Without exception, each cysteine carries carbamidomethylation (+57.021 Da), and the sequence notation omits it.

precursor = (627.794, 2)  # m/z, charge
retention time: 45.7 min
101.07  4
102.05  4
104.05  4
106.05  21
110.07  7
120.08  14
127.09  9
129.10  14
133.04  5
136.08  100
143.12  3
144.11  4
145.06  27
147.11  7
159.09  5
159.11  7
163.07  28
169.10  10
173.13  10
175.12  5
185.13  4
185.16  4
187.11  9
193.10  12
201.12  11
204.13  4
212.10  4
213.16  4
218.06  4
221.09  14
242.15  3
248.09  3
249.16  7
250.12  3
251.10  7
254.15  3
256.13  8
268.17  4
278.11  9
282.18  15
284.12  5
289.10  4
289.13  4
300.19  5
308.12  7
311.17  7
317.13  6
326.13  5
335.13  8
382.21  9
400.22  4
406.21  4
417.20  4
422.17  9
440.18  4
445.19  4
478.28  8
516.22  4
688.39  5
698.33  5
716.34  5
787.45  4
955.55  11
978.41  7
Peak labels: 106.05 y1; 163.07 y2; 326.13 y3; 440.18 y5; 187.11 b2; 300.19 b3; 716.34 b8; 145.06 y2-H2O; 308.12 y3-H2O; 422.17 y5-H2O; 169.10 b2-H2O; 282.18 b3-H2O; 698.33 b8-H2O; 159.11 a2; 173.13 SL-CO internal; 185.13 LA internal; 193.10 GY-CO internal; 201.12 SL internal; 218.06 CG internal; 221.09 GY internal; 242.15 LAG internal; 278.11 GGY internal; 289.10 GAC internal; 317.13 CGV internal; 335.13 GGYG internal; 133.04 imm. C(cam); 136.08 imm. Y
Peptide: VSLAGACGVGGYGS (prob. 0.99)
Elemental formula: C52H83N15O19S
Intensity explained: 62%
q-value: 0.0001
Protein match: Keratin, type II cytoskeletal 5 (KRT5, P13647)
Residues: 49-62
Species: Homo sapiens
Cleavage: one end was not made by the enzyme
Residues the ladder does not order: V1-S2, A4-G8

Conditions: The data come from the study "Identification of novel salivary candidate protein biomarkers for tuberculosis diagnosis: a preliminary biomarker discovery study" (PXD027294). The sample derives from Homo sapiens. Recorded for this sample: material: saliva. Protease for the digest: trypsin. Instrument and fragmentation method: Q Exactive, HCD.